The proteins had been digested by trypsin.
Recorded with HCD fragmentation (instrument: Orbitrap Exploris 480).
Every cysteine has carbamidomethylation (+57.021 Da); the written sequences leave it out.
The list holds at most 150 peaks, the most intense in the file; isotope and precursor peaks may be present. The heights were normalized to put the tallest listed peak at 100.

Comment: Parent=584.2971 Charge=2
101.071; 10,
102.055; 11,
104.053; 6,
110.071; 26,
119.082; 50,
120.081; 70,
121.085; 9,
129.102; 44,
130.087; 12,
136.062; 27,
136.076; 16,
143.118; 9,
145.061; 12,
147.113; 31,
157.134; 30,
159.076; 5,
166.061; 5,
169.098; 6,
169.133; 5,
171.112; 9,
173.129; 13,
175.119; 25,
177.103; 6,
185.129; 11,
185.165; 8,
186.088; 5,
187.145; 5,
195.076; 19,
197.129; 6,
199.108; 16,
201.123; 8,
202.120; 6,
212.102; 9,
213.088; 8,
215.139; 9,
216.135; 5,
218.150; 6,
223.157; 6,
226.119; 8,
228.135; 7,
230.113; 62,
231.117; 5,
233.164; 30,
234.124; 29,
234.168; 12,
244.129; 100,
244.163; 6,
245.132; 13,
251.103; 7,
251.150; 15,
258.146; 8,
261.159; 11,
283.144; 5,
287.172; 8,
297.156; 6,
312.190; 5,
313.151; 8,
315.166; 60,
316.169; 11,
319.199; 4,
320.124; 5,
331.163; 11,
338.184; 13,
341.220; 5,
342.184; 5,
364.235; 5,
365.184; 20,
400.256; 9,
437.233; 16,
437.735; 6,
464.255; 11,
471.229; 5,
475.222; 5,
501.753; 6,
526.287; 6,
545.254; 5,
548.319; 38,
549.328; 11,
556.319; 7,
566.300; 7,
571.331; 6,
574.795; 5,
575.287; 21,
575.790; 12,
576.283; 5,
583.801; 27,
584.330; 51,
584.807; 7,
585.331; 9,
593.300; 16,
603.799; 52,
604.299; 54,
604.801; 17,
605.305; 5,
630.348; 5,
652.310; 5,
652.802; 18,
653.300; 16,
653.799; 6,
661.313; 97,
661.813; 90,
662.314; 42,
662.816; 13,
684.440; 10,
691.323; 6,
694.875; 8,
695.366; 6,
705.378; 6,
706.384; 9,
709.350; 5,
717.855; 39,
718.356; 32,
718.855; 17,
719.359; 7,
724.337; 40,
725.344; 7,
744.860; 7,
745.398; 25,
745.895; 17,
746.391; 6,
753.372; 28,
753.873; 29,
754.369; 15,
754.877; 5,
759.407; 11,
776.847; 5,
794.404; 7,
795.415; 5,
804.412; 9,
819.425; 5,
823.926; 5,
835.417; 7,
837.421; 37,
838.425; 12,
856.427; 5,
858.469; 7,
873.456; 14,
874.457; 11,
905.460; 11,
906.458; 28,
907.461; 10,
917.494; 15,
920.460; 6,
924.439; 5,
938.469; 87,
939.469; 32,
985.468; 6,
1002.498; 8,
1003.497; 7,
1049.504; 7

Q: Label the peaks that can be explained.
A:
147.113,y1 +K
365.184,y3 +SM
464.255,y4 +V
593.300,y5 +E
297.156,y5^2+
724.337,y6 +M
837.421,y7 +L
938.469,y8 +T
230.113,b2 +TQ
331.163,b3 +T
575.287,b5 +LM
129.102,y1-H2O
130.087,y1-NH3
819.425,y7-H2O
920.460,y8-H2O
1049.504,y9-NH3
212.102,b2-H2O
213.088,b2-NH3
313.151,b3-H2O
202.120,a2
475.222,int. TLME
101.071,imm Q
102.055,imm E
104.053,imm M
231.117,b2 isotope
725.344,y6 isotope
838.425,y7 isotope
939.469,y8 isotope

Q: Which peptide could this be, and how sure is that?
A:
  TQTLMEVSMK	0.90